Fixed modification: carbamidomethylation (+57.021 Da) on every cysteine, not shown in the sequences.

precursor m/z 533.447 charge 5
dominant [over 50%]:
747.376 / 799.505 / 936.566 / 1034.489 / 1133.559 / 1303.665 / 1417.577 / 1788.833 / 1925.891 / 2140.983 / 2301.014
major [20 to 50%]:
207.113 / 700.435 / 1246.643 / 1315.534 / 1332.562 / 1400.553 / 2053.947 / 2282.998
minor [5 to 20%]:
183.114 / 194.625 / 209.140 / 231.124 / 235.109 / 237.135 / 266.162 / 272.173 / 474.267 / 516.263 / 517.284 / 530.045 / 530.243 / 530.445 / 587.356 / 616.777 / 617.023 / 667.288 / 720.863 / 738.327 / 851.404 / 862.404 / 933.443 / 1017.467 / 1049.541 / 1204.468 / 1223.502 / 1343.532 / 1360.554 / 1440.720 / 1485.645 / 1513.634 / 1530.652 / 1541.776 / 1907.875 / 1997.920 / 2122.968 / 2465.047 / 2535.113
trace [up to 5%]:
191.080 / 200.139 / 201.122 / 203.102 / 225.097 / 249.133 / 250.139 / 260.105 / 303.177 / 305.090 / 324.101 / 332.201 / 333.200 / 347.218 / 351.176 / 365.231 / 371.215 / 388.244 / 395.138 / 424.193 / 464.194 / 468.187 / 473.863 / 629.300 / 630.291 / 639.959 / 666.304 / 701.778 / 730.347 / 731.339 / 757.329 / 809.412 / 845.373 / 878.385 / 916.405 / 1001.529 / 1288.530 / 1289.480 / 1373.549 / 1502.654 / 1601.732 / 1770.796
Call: KAYCSGAHSCTHGLVTADTEEGRR, 0.99
Calculated monoisotopic mass: 2662.1976 Da | Intensity explained: 72% | Protein match: Acyl-CoA dehydrogenase, middle domain (SRIMR7_00525, A0ABY3YSB8) | Protein positions: 115-138 | Observed mass: 2662.199 Da | Residues the ladder does not order: T19-E20, G22-R24
Fragment matches:
b2-NH3 183.11
y3 2+ 194.63
b2 200.14
int(VT) 201.12
int(AY-CO) 207.11
int(HS) 225.10
int(AY) 235.11
y4-H2O 2+ 250.14
int(CSG) 305.09
int(YC) 324.10
y3-NH3 371.22
y3 388.24
int(AYC) 395.14
y4 517.28
precursor-NH3 5+ 530.05
precursor-NH3 5+ iso1 530.24
precursor-NH3 5+ iso2 530.45
y5-NH3 629.30
b6 667.29
y13 2+ 720.86
y6-NH3 730.35
b7 738.33
y6 747.38
y7-NH3 845.37
y15 2+ 851.40
y7 862.40
y8 933.44
y9-NH3 1017.47
y9 1034.49
y10 1133.56
b11 1223.50
y11 1246.64
y12 1303.67
a12 1332.56
b12-NH3 1343.53
b12 1360.55
b13-NH3 1400.55
b13 1417.58
y13 1440.72
b14-NH3 1513.63
b14 1530.65
y14 1541.78
y16 1788.83
y17-H2O 1907.88
y17 1925.89
y19 2053.95
y20-H2O 2122.97
y20 2140.98
y21-H2O 2283.00
y21 2301.01
y23 2535.11

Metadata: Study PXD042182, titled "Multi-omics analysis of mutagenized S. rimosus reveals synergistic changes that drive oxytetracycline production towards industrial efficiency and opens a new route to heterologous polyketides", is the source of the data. The sample was prepared from Streptomyces rimosus subsp. rimosus. Sample conditions: material: cells. Proteolysis was carried out with trypsin. Spectrometer: Q Exactive HF. Where isotope peaks gave a fragment's charge, it was converted to its singly charged m/z.